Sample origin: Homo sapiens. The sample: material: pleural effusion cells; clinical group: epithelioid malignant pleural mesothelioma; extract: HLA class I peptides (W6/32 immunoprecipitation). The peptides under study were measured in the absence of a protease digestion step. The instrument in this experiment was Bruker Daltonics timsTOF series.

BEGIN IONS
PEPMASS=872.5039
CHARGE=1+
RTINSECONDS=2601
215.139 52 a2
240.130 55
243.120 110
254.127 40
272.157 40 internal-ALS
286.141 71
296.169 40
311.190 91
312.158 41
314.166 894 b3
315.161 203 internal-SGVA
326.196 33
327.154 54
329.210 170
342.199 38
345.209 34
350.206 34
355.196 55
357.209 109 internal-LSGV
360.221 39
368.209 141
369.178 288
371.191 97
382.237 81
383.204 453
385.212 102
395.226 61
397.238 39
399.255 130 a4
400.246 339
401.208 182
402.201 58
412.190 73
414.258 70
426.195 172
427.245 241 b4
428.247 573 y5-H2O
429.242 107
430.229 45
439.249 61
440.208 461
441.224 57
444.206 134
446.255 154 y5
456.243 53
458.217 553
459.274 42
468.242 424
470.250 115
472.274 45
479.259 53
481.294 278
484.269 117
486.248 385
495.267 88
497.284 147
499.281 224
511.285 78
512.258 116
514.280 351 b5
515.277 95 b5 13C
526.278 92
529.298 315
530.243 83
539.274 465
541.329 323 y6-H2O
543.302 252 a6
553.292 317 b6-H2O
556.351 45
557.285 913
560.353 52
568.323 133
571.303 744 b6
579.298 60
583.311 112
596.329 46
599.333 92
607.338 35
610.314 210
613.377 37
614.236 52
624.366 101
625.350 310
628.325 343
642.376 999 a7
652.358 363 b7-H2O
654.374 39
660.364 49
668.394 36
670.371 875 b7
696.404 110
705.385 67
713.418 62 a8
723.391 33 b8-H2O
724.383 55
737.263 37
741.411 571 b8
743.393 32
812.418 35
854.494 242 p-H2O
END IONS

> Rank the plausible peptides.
{"LEALSGVAL": "99%"}

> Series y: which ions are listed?
y5.

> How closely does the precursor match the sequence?
Theoretical m/z 872.5088; mass error -5.6 ppm.

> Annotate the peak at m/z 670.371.
m/z 670.371 corresponds to b7, i.e. the first 7 residues (LEALSGV), charge 1+.

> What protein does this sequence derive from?
Interferon-induced GTP-binding protein Mx2 (MX2, P20592), residues 135 to 143; it is shared, with other genes numbering 1.